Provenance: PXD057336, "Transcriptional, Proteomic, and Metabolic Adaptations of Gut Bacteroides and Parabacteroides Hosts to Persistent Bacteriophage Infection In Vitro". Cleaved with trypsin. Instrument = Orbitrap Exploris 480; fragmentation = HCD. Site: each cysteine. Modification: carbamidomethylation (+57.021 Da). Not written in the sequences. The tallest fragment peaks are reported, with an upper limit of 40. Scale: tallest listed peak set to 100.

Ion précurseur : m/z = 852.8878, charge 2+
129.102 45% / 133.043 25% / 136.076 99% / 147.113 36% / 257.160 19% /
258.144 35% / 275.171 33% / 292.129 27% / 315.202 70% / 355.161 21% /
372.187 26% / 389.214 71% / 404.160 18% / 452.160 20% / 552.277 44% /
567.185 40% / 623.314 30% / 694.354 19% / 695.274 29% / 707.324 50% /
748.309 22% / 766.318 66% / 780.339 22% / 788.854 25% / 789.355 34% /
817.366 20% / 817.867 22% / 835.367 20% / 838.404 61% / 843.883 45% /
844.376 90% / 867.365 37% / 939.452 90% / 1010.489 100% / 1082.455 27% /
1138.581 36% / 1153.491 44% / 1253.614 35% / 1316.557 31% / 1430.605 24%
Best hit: AGYCDKATGSAAYNQK
Match confidence: 99%
Mods: only the fixed ones
Precursor error: +2.2 ppm
Matched intensity: 93%
Neutral mass: 1703.761 Da
Matched peaks: [(147.113, "y1"), (275.171, "y2"), (389.214, "y3"), (552.277, "y4"), (623.314, "y5"), (694.354, "y6"), (838.404, "y8"), (939.452, "y9"), (1010.489, "y10"), (1138.581, "y11"), (1253.614, "y12"), (707.324, "y13 2+"), (788.854, "y14 2+"), (817.366, "y15 2+"), (292.129, "b3"), (452.160, "b4"), (567.185, "b5"), (695.274, "b6"), (766.318, "b7"), (867.365, "b8"), (1082.455, "b11"), (1153.491, "b12"), (1316.557, "b13"), (1430.605, "b14"), (129.102, "y1-H2O"), (257.160, "y2-H2O"), (258.144, "y2-NH3"), (372.187, "y3-NH3"), (780.339, "y14-NH3 2+"), (748.309, "b7-H2O"), (843.883, "precursor-H2O 2+"), (844.376, "precursor-NH3 2+"), (404.160, "internal-CDK"), (133.043, "imm C(cam)"), (136.076, "imm Y"), (789.355, "y14 2+ isotope"), (817.867, "y15 2+ isotope")]